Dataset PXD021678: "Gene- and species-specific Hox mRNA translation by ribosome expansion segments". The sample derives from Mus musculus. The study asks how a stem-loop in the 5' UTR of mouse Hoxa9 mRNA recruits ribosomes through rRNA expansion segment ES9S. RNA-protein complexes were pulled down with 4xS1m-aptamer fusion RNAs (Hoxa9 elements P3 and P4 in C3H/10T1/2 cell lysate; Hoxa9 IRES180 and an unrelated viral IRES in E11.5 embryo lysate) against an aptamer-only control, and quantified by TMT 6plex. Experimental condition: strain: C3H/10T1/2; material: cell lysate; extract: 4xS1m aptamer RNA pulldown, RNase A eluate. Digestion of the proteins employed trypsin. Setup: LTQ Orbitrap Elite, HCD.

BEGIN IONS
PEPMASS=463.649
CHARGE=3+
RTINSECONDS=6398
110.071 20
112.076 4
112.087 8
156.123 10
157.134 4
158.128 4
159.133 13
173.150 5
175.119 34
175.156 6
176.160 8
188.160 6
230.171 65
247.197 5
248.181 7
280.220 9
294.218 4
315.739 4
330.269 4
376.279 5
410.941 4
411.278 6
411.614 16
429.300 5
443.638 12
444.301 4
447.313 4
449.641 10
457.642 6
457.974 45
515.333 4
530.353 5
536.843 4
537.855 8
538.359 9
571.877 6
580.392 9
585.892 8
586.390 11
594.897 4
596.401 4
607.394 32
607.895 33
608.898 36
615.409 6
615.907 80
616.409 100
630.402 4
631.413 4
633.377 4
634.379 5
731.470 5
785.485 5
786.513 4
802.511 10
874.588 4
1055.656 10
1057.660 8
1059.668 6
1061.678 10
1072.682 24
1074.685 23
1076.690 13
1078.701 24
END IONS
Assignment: [TMT6plex]-K[TMT6plex]AGAAK[TMT6plex]R (0.90)
Formula: C53[13C]12H116N15[15N]3O14; Monoisotopic mass: 1387.9232 Da; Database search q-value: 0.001; Residues the ladder does not order: G3-K6
Labelled peaks: 175.119 [y1] | 731.470 [y5] | 802.511 [y6] | 294.218 [b1^2] | 586.390 [y3-NH3] | 785.485 [y6-NH3] | 457.642 [parent-H2O^3] | 457.974 [parent-NH3^3] | 112.087 [imm. R-NH3] | 230.171 [tag ion]